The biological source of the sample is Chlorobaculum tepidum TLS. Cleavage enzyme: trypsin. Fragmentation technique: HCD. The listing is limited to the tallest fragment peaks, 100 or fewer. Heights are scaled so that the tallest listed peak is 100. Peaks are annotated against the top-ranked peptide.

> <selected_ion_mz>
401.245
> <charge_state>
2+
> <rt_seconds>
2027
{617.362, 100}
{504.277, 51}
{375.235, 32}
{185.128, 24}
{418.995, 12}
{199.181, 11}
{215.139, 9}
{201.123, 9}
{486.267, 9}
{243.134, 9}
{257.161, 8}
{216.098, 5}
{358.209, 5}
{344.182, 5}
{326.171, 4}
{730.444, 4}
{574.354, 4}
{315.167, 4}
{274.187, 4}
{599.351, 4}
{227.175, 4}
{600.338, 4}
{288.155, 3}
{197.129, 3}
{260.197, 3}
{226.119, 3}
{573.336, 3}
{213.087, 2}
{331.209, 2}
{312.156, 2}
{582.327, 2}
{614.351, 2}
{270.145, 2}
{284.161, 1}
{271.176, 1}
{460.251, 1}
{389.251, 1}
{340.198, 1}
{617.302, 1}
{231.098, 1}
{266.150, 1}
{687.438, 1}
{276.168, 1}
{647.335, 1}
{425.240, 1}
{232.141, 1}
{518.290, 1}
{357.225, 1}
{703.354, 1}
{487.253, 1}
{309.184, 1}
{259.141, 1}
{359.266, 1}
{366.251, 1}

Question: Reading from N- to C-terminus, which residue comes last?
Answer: Arginine (R).

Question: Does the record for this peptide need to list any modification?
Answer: None.

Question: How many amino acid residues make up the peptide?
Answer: 7 residues.

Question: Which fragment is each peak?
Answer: y2 274.187; y3 375.235; y4 504.277; y5 617.362; y5++ 309.184; y6 730.444; b2 185.128; y2-NH3 257.161; y3-H2O 357.225; y3-NH3 358.209; y4-H2O 486.267; y4-NH3 487.253; y5-H2O 599.351; y5-NH3 600.338; int. LL-CO 199.181; int. TV 201.123; int. ET-H2O 213.087; int. LE-CO 215.139; int. LL 227.175; int. ET 231.098; int. LE 243.134; int. LET-H2O 326.171; int. LET 344.182

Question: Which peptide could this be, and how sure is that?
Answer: ALLETVR (99%)

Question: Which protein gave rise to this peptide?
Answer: YicC family protein (CT0246, Q8KFS6), residues 90 to 96.

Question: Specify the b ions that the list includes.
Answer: b2.

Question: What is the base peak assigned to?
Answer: The signal at m/z 617.362 is annotated y5: the last 5 residues (LETVR), charge 1+.

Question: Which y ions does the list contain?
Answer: y2, y3, y4, y5 and y6.